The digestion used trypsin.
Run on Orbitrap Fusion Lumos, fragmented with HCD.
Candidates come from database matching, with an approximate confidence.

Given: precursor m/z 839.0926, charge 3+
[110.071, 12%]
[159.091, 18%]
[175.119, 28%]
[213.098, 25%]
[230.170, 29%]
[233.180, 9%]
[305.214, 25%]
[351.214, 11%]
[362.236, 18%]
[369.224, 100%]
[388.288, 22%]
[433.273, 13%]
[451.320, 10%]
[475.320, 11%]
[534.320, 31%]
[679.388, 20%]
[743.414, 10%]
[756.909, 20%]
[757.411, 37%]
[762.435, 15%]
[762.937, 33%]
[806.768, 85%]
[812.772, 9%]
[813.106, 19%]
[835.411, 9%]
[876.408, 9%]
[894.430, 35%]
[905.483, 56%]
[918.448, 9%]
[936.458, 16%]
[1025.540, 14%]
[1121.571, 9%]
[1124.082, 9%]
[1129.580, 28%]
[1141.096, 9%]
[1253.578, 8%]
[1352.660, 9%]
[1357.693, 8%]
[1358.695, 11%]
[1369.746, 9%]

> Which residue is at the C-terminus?
Arginine, written R.

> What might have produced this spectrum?
[+304.2071]-GLGC[+57.0215]SDWK[+304.2071]PEAGLS[+79.9663]PPR
Confidence: 0.99

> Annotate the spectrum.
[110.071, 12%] none
[159.091, 18%] imm. W
[175.119, 28%] y_1
[213.098, 25%] none
[230.170, 29%] none
[233.180, 9%] none
[305.214, 25%] intact tag
[351.214, 11%] y_3-H2O
[362.236, 18%] b_1
[369.224, 100%] y_3
[388.288, 22%] none
[433.273, 13%] none
[451.320, 10%] none
[475.320, 11%] b_2
[534.320, 31%] none
[679.388, 20%] y_7-H3PO4
[743.414, 10%] none
[756.909, 20%] b_8²⁺
[757.411, 37%] none
[762.435, 15%] y_11-H3PO4²⁺
[762.937, 33%] none
[806.768, 85%] none
[812.772, 9%] none
[813.106, 19%] none
[835.411, 9%] none
[876.408, 9%] none
[894.430, 35%] b_6
[905.483, 56%] b_11²⁺
[918.448, 9%] none
[936.458, 16%] none
[1025.540, 14%] none
[1121.571, 9%] none
[1124.082, 9%] none
[1129.580, 28%] none
[1141.096, 9%] none
[1253.578, 8%] none
[1352.660, 9%] none
[1357.693, 8%] none
[1358.695, 11%] none
[1369.746, 9%] none

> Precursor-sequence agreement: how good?
The m/z calculates to 839.0935, so the error is -1.1 ppm.

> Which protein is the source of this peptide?
Transcription elongation factor A protein 3 (Tcea3, P23881), residues 100 to 116.